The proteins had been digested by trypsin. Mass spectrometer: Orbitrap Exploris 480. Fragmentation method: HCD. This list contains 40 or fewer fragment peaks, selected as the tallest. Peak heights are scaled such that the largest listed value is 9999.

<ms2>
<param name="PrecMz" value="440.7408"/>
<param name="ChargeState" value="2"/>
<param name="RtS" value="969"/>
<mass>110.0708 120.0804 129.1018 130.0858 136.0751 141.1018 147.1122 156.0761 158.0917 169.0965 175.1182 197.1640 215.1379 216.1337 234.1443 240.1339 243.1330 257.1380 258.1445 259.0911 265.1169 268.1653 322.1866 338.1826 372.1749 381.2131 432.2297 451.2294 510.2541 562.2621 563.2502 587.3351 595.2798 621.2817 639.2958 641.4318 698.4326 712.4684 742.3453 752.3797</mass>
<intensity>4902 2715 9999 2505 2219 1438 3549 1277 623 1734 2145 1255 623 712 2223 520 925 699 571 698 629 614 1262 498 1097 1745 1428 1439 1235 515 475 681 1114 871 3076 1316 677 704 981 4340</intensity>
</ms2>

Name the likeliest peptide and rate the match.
{"KLEEFSK": 0.99}

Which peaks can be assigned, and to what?
120.08: imm(F)
129.10: y1-H2O
130.09: y1-NH3
147.11: y1
216.13: y2-H2O
234.14: y2
372.17: internal LEE
381.21: y3
432.23: precursor-NH3++
510.25: y4
621.28: y5-H2O
639.30: y5
752.38: y6

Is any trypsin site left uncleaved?
Missed cleavage count: 1; located after K1.